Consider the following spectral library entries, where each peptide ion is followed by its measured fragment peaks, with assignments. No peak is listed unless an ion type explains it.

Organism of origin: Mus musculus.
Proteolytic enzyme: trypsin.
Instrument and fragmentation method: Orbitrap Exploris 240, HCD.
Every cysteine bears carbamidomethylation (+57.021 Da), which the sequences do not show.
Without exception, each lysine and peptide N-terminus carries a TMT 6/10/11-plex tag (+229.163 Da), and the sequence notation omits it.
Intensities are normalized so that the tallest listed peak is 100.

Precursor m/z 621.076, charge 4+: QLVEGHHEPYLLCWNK
110.070 59 imm(H)
133.041 27 imm(C(cam))
136.074 18 imm(Y)
159.089 53 imm(W)
230.167 38 whole tag
233.125 8 internal PY-CO
239.110 3 internal HE-CO
249.094 3 internal HE-H2O
261.120 10 internal PY
267.105 10 internal HE
274.118 3 internal LC
319.118 9 internal CW-CO
330.185 6 y3-NH3++
330.230 2 a1
346.146 4 internal HEP-H2O
347.112 3 internal CW
358.224 8 b1
364.156 3 internal HEP
374.202 8 internal PYL
376.270 43 y1
419.552 7 b9+++
447.248 7 b6++
461.182 3 internal EGHH
471.306 10 b2
473.284 11 y2-NH3
490.311 68 y2
506.771 5 b7-H2O++
515.777 34 b7++
527.216 3 internal HEPY
570.373 9 b3
571.293 15 b8-H2O++
580.298 100 b8++
628.823 29 b9++
659.361 6 y3-NH3
676.387 39 y3
699.413 14 b4
701.349 3 b10-H2O++
710.353 37 b10++
756.434 16 b5
757.890 2 b11-H2O++
766.895 13 b11++
819.390 2 y4-NH3
823.436 2 b12++
823.937 2 b12++ isotope
836.415 16 y4
865.495 18 a6
893.490 47 b6
949.497 2 y5
1002.554 3 a7
1030.547 8 b7
1131.594 3 a8
1159.585 12 b8
Confidence: 0.99